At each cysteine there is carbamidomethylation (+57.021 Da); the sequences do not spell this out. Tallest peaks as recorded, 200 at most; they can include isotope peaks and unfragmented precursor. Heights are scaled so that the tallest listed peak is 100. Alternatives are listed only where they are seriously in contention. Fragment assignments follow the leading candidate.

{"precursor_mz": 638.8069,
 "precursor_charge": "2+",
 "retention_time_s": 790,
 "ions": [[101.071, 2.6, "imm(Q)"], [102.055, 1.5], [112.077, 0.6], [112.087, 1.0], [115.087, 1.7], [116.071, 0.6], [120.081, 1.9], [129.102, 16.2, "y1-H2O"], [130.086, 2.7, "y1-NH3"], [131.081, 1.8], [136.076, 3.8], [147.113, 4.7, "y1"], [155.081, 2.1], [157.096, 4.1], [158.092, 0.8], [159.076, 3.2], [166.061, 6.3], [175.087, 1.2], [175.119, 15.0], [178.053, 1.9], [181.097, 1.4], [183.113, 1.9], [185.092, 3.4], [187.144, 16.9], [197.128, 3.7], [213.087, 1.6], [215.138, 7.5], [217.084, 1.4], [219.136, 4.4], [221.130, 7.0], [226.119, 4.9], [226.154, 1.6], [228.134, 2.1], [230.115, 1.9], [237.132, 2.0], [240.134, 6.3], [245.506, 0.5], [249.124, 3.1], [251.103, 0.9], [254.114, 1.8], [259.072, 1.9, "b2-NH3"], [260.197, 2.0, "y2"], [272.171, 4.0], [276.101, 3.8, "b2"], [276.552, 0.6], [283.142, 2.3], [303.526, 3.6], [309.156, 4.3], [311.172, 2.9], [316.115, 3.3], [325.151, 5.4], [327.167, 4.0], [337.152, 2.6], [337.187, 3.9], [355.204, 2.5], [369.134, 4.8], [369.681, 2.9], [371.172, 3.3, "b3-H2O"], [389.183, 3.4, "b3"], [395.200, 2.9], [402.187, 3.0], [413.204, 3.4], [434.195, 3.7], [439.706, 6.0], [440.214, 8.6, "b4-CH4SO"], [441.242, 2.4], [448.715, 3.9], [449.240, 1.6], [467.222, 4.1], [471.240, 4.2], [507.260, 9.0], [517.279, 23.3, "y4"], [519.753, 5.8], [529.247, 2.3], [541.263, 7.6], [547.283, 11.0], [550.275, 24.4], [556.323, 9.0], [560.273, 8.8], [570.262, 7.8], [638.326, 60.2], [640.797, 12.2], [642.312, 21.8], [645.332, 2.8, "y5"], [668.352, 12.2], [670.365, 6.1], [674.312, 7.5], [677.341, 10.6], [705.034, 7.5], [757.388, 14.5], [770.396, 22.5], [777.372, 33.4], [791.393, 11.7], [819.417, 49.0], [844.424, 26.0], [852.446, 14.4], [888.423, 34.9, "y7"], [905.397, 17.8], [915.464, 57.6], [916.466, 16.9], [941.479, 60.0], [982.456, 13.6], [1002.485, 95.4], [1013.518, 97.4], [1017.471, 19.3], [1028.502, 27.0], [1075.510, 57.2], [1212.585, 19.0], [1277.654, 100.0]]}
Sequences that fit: {"M[Oxidation]QIDQQPCLK": "probable, 90%"}
Modifications: oxidation on M1; Molecular formula: C52H89N15O18S2; Monoisotopic mass: 1275.5951 Da; Precursor mass error: +3.2 ppm; Intensity explained: 9%; Cleavages seen: 6 of 9; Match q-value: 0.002; Protein: Guanine nucleotide-binding protein subunit beta-like protein (CHLRE_12g495650v5, A0A2K3D224); Order not fixed by the main ion series: M1-Q2, D4-Q5, P7-C8

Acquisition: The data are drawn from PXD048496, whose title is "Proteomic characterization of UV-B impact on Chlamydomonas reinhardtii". Sampled organism(s): Chlamydomonas reinhardtii. Experimental condition: material: cells, membrane-enriched pellet; treatment: control (UV-B blocked); time: 16 h; medium: High Salt Medium. Cleavage enzyme: trypsin. The peptides were measured on Q Exactive HF.